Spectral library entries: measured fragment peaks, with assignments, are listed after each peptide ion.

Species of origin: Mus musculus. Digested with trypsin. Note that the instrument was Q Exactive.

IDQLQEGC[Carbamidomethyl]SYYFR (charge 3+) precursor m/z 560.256
```text
136.076 45 <imm(Y)>
158.093 9 <y1-NH3>
162.343 9
175.119 23 <y1>
215.102 10
223.108 15
227.103 12
229.118 12 <b2>
241.083 17
242.115 15
242.150 12 <internal QL>
244.093 12 <internal DQ>
244.166 16
305.161 14 <y2-NH3>
322.189 13 <y2>
357.177 83 <b3>
364.185 14
371.193 13 <internal LQE>
485.251 62 <y3>
487.159 13
648.315 60 <y4>
735.347 100 <y5>
761.396 60
803.433 19
860.463 60
898.751 15
899.807 15
916.420 15
953.402 22
```
Est. probability: 98%

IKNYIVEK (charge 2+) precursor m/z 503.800
```text
130.087 20 <y1-NH3>
130.107 5
136.076 4 <imm(Y)>
147.113 23 <y1>
149.045 3
197.093 3
222.124 3
226.120 3
240.135 11
242.187 6 <b2>
249.099 3
250.119 20 <internal NY-CO>
258.145 25 <y2-H2O>
276.156 27 <y2>
278.115 34 <internal NY>
282.181 3
299.063 5
310.177 16
324.194 3
328.188 4
359.030 4
374.172 4
375.225 33 <y3>
386.205 4
387.188 5
391.199 59 <internal NYI>
413.739 16
414.241 30
423.262 5
447.260 33 <y7^2>
450.265 16
488.312 6 <y4>
490.268 5 <internal NYIV>
519.297 4 <b4>
551.321 5
632.378 4 <b5>
651.374 17 <y5>
710.390 5
747.404 5 <y6-H2O>
748.393 6 <y6-NH3>
765.417 100 <y6>
809.459 5
826.470 38
827.474 50
893.511 20 <y7>
```
Est. probability: 99%

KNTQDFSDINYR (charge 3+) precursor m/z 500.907
```text
175.119 21 <y1>
201.124 11
338.183 11 <y2>
344.194 12 <b3>
452.225 97 <y3>
565.310 100 <y4>
587.279 95 <b5>
680.334 87 <y5>
755.416 37
767.370 90 <y6>
```
Est. probability: 99%

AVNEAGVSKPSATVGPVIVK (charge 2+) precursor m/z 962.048
```text
130.087 3 <y1-NH3>
147.113 7 <y1>
155.082 4 <internal GP>
169.134 7 <internal PV-CO>
171.113 5 <b2>
197.129 6 <internal PV>
216.134 7 <internal SK>
244.093 18 <internal NE>
246.182 20 <y2>
285.155 6 <b3>
297.120 5 <internal NEA-H2O>
315.131 18 <internal NEA>
339.166 6
359.266 8 <y3>
372.153 6 <internal NEAG>
386.167 5
386.204 6 <a4>
414.199 17 <b4>
426.164 6
438.235 7
453.209 6
525.231 9 <b6-NH3>
542.258 26 <b6>
555.385 6 <y5>
596.303 6
612.410 37 <y6>
613.333 10 <a7>
624.302 7 <b7-NH3>
641.326 19 <b7>
822.475 9
876.996 17 <y18^2>
953.541 21 <precursor-NH3^2>
1067.647 100 <y11>
1161.602 24
1195.746 19 <y12>
1282.773 57 <y13>
1311.701 17 <b14>
1438.868 22 <y15>
1509.898 8 <y16>
1510.909 9 <y16 iso1>
```
Est. probability: 99%